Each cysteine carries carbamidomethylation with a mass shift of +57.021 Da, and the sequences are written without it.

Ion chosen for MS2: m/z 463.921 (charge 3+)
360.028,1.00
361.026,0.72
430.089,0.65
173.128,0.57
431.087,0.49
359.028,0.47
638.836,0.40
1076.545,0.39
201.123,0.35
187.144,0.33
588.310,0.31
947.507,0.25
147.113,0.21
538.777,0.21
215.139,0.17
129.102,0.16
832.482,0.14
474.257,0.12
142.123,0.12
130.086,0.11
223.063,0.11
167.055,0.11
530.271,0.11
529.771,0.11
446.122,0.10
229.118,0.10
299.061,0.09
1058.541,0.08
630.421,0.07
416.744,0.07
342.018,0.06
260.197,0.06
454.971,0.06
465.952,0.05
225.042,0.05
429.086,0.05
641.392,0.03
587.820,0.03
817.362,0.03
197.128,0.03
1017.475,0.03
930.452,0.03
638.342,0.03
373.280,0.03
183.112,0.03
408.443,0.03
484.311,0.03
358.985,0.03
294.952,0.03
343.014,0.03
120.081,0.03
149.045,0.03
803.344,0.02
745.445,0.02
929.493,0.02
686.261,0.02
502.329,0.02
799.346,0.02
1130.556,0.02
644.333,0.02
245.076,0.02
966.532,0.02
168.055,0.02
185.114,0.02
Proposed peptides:
1) ITVEDSDKQ(deam)LLK: 0.99
PTMs: deamidation on Q9
Formula: C60H104N14O23
Matched intensity: 38%
Bonds covered: 11 of 11
Observed mass: 1388.741 Da
Residues the ladder does not order: none
Explained peaks: 638.84 = y11^2 | 1076.55 = y9 | 187.14 = y3^2 | 588.31 = y10^2 | 947.51 = y8 | 147.11 = y1 | 538.78 = y9^2 | 215.14 = b2 | 129.10 = y1-H2O | 832.48 = y7 | 474.26 = y8^2 | 130.09 = y1-NH3 | 530.27 = y9-NH3^2 | 529.77 = y9-H2O^2 | 1058.54 = y9-H2O | 630.42 = y5 | 416.74 = y7^2 | 260.20 = y2 | 197.13 = b2-H2O | 1017.48 = b9 | 373.28 = y3 | 484.31 = y4-H2O | 745.45 = y6 | 929.49 = y8-H2O | 502.33 = y4 | 1130.56 = b10

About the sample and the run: Sample source (organism): Homo sapiens. Cleavage enzyme: trypsin. Fragmentation type: HCD.